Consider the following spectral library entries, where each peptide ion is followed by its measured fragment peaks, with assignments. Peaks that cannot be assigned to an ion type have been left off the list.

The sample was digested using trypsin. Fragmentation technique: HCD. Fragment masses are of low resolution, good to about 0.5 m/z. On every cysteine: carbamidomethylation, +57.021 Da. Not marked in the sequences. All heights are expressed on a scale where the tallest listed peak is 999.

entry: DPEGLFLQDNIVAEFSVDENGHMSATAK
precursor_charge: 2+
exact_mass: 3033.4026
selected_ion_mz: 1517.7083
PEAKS
213.17;282 = b2
399.20;996 = b4
400.04;293 = b4 isotope
477.27;636 = y5
484.25;475 = a5
512.21;927 = b5
513.22;391 = b5 isotope
608.39;489 = y6
659.34;999 = b6
660.35;405 = b6 isotope
745.32;459 = y7
772.42;483 = b7
802.43;557 = y8
900.60;291 = b8
1045.52;288 = y10
1160.59;379 = y11
1476.66;279 = y14-NH3
1493.90;513 = y14
1494.73;322 = y14 isotope
END
Reliability: 0.99

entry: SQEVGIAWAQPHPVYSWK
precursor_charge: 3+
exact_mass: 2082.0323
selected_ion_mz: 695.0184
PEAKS
147.09;283 = y1
159.13;999 = W immonium
199.18;279 = b2-NH3
216.07;918 = b2
333.16;164 = y2
345.20;473 = b3
390.23;386 = y6++
420.25;188 = y3
583.30;201 = y4
779.51;905 = y6
780.51;563 = y6 isotope
1013.60;839 = y8
1014.62;502 = y8 isotope
1124.64;180 = y9-NH3
1212.79;235 = y10
1213.76;204 = y10 isotope
END
Reliability: 0.99

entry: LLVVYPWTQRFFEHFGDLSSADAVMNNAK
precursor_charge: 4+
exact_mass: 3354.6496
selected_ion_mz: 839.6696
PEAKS
199.19;999 = a2
227.19;735 = b2
326.26;262 = b3
332.21;93 = y3
446.32;169 = y4
577.31;419 = y5
578.35;146 = y5 isotope
676.48;132 = y6
747.43;242 = y7
775.96;208 = b12++
923.74;168 = y24+++
933.52;96 = y9
978.20;94 = y25+++
1020.58;161 = y10
1107.60;166 = y11
1220.70;95 = y12
1392.81;135 = y14
1539.92;104 = y15
END
Reliability: 0.99

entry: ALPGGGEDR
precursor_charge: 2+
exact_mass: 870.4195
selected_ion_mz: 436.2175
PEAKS
157.19;330 = a2
175.09;312 = y1
185.14;58 = b2
273.17;66 = y2-NH3
290.17;137 = y2
344.23;86 = y7++
533.26;151 = y5
534.22;50 = y5 isotope
573.23;56 = y6-NH3
590.36;999 = y6
591.31;410 = y6 isotope
687.40;231 = y7
688.34;100 = y7 isotope
END
Reliability: 0.99